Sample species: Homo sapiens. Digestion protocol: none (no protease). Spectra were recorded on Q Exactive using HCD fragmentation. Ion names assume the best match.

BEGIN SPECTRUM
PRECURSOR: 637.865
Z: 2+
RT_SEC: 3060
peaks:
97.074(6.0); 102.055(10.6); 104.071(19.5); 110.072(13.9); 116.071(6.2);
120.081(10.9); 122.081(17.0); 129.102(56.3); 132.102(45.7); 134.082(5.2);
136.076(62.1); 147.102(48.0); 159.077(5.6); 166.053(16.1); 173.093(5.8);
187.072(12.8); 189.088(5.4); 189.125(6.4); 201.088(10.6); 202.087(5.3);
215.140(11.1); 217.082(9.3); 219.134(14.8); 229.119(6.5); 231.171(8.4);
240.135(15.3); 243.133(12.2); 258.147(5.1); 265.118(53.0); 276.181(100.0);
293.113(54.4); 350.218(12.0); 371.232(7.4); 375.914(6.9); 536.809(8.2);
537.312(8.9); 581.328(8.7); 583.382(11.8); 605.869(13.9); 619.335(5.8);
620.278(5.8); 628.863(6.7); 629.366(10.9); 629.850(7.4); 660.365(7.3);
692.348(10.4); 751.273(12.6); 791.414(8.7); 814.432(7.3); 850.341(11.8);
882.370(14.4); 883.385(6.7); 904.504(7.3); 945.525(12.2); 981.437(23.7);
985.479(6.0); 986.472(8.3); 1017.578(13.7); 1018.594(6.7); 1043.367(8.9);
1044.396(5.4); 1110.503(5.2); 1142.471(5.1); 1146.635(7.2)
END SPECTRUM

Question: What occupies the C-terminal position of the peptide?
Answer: Leucine or isoleucine [L/I].

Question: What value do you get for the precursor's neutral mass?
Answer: 1273.715 Da, which is the difference m/z − 1.00728 multiplied by 2.

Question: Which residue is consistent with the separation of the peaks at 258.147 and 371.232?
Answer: The separation is 113.085, consistent with leucine or isoleucine (L/I) at residue mass 113.084.

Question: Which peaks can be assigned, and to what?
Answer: 132.10 -> y1 +L; 219.13 -> y2 +S; 692.35 -> y6; 791.41 -> y7 +V; 904.50 -> y8 +L; 1017.58 -> y9 +L; 1146.64 -> y10 +E; 258.15 -> b2 +KE; 371.23 -> b3 +L; 583.38 -> b5 +LV; 240.14 -> b2-H2O; 628.86 -> precursor-H2O(2+); 102.06 -> imm. E

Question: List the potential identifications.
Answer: KELLVKESESL
Conf.: 99%

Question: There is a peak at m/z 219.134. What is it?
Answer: At m/z 219.134 the ion is y2, which denotes the last 2 residues (SL), charge 1+.

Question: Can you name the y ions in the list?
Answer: y1, y2, y6, y7, y8, y9 and y10.

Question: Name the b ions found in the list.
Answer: b2, b3 and b5.

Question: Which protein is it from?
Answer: Centromere protein F (CENPF, P49454), residues 2065 to 2075.